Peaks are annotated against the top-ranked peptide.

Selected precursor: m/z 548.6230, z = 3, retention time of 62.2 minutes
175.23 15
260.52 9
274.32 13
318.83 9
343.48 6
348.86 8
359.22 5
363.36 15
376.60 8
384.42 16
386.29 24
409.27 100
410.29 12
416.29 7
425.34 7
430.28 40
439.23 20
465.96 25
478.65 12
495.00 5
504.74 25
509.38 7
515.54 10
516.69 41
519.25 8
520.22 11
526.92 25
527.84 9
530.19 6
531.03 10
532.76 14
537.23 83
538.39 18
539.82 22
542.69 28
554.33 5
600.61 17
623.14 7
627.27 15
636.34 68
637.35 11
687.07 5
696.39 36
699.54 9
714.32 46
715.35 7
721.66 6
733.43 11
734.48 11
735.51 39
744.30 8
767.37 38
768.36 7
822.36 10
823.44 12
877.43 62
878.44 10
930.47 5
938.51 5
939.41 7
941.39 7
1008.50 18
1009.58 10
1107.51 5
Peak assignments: 409.27 = y3, 537.23 = y4, 636.34 = y5, 877.43 = b7, 714.32 = b6, 430.28 = b7-H2O++, 735.51 = b12++, 767.37 = y6, 696.39 = b6-H2O, 542.69 = precursor-H2O+++, 504.74 = b8++, 465.96 = y7++, 386.29 = b2, 439.23 = b7++, 1008.50 = b8, 538.39 = y4 13C, 384.42 = y6++, 175.23 = y1, 627.27 = b5, 410.29 = y3 13C, 520.22 = y4-NH3, 637.35 = y5 13C, 878.44 = b7 13C, 1009.58 = b8 13C, 318.83 = y5++, 348.86 = b6-H2O++, 519.25 = y4-H2O, 768.36 = y6 13C, 715.35 = b6 13C, 509.38 = y8++, 930.47 = y7, 554.33 = b9++, 1107.51 = b9
Likeliest peptide: [TMT6plex]-GVPSGSYMVQPHR (prob. 99%)
Mods: a TMT 6/10/11-plex tag on the N-terminus; Chemical formula: C69[13C]4H115N20[15N]O20S; Bond coverage: 8 of 12; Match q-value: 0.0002; Protein: Nodal modulator 3 (PAPYR_3891, A0ABQ8UQM5)

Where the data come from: The biological source of the sample is Paratrimastix pyriformis. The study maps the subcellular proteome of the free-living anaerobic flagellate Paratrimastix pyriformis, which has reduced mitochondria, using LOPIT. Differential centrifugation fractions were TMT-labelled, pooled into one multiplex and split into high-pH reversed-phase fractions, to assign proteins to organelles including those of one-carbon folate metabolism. Sample details: material: cells; tmt channels: differential centrifugation subcellular fractions (LOPIT). Proteolytic enzyme: trypsin. The spectra come from Orbitrap Fusion, and fragmentation was by CID. Fragments were measured at unit resolution, so match them within 0.5 m/z.